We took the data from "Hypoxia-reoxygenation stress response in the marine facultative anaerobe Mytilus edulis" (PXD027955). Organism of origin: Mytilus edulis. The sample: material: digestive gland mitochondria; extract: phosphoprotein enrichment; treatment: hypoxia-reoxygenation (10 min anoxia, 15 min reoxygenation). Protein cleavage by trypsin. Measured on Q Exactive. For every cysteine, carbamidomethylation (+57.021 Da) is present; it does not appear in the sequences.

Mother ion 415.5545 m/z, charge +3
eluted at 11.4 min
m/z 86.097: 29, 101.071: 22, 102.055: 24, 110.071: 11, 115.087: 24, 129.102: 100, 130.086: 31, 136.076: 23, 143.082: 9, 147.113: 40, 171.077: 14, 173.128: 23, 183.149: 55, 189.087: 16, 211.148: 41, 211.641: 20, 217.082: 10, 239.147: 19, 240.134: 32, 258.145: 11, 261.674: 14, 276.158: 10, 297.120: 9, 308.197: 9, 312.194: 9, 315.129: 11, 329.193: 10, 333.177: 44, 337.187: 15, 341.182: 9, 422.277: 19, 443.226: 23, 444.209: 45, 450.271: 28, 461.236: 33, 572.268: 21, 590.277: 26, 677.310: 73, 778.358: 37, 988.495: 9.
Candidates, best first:
* QKPITSEQGEK	0.99
Modifications: none | Monoisotopic mass: 1243.6408 Da | Explained intensity: 74% | Bond coverage: 8 of 10 | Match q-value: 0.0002 | Source protein: CDC42 (MEDL_28410, A0A8S3S230) | Protein positions: 579-589 | Protein's organism: Mytilus edulis | Observed mass: 1243.642 Da
Matched peaks: imm. L/I at 86.097, a1 at 101.071, imm. E at 102.055, y1-H2O at 129.102, y1-NH3 at 130.086, y1 at 147.113, internal-TS-H2O at 171.077, internal-TS at 189.087, internal-SE at 217.082, b2-H2O at 239.147, b2-NH3 at 240.134, y2-H2O at 258.145, y2 at 276.158, internal-EQG-H2O at 297.120, internal-PIT at 312.194, internal-EQG at 315.129, y3 at 333.177, b3-NH3 at 337.187, y4-H2O at 443.226, y4-NH3 at 444.209, b4-NH3 at 450.271, y4 at 461.236, y5-H2O at 572.268, y5 at 590.277, y6 at 677.310, y7 at 778.358, y9 at 988.495